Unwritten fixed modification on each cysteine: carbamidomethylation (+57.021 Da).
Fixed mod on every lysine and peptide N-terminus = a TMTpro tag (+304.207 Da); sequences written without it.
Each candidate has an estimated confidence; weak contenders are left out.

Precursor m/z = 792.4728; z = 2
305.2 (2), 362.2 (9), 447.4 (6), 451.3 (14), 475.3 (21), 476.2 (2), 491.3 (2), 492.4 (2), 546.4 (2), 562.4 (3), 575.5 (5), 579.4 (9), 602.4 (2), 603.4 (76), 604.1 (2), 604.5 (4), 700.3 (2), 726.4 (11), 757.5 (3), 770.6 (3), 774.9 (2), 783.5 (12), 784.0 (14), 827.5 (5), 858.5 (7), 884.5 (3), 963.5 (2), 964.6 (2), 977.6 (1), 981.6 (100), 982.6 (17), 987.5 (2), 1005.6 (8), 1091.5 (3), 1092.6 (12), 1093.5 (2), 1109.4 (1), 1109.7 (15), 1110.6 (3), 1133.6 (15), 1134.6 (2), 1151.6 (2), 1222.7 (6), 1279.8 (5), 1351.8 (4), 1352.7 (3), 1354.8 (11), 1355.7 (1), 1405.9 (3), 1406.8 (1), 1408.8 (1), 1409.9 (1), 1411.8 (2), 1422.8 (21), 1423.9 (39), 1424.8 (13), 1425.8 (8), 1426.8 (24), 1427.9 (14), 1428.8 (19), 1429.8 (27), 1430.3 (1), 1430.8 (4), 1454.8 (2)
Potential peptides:
1. GIQPGTFQK 99%
Chemical formula: C60[13C]14H120N14[15N]4O19
Mass error: -1.1 ppm
Explained intensity: 60%
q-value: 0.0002
Protein: Conserved membrane protein in copper uptake, YcnI (KY5_3980, A0A291QBQ3)
Location: 117-125
Taxon: Streptomyces formicae
Measured neutral mass: 1582.931 Da
Annotated peaks: b1 362.2; a2 447.4; y1 451.3; b2 475.3; b2 isotope 476.2; y6^2 491.3; y2-NH3 562.4; a3 575.5; y2 579.4; b3 603.4; y3 726.4; b5 757.5; parent-H2O^2 783.5; y4 827.5; b6 858.5; y5 884.5; y6-H2O 963.5; y6 981.6; y6 isotope 982.6; b7-H2O 987.5; b7 1005.6; y7-H2O 1091.5; y7-NH3 1092.6; y7-NH3 isotope 1093.5; y7 1109.7; y7 isotope 1110.6; b8 1133.6; b8 isotope 1134.6; y8 1222.7

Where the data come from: Organism(s): Streptomyces formicae. Sample details: material: whole-cell biomass; medium: SFM agar; time: 5 days growth. The enzyme used for digestion was trypsin. Instrument: Orbitrap Eclipse, CID. MS2 resolution: low (0.5 m/z tolerance).